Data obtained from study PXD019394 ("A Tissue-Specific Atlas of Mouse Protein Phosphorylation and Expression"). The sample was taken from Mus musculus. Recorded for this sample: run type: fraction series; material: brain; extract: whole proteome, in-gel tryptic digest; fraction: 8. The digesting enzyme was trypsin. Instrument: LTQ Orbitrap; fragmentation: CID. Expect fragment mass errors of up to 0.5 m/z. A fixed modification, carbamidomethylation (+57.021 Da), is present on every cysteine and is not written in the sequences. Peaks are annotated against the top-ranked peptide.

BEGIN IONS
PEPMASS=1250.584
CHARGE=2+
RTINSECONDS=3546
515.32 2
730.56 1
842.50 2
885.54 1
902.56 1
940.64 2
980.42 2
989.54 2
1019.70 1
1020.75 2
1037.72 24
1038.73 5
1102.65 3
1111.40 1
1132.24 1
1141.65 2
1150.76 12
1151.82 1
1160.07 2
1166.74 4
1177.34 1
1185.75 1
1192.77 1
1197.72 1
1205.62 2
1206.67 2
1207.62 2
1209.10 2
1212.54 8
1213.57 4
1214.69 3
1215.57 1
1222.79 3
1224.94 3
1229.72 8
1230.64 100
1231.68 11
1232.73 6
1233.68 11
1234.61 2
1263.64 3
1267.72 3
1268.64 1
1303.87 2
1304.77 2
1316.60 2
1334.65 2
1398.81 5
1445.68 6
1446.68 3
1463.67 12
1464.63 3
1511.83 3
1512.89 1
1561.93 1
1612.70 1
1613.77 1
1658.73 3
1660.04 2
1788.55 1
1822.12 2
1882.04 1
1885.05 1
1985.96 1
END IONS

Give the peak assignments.
515.32: y4+; 940.64: y8+; 1037.72: y9+; 1166.74: y10+; 1267.72: y11+; 1398.81: y12+; 1511.83: y13+; 1822.12: y15+; 1150.76: y19++; 842.50: b7+; 989.54: b8+; 1102.65: b9+; 1233.68: b10+; 1334.65: b11+; 1463.67: b12+; 1445.68: b12-H2O+; 1038.73: y9+ isotope; 1234.61: b10+ isotope; 1268.64: y11+ isotope; 1446.68: b12-H2O+ isotope; 1464.63: b12+ isotope; 1512.89: y13+ isotope

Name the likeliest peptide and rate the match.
{"AEPEDHYFLMTEPPLNTPENR": 0.90}

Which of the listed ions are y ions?
y4, y8, y9, y10, y11, y12, y13, y15 and y19.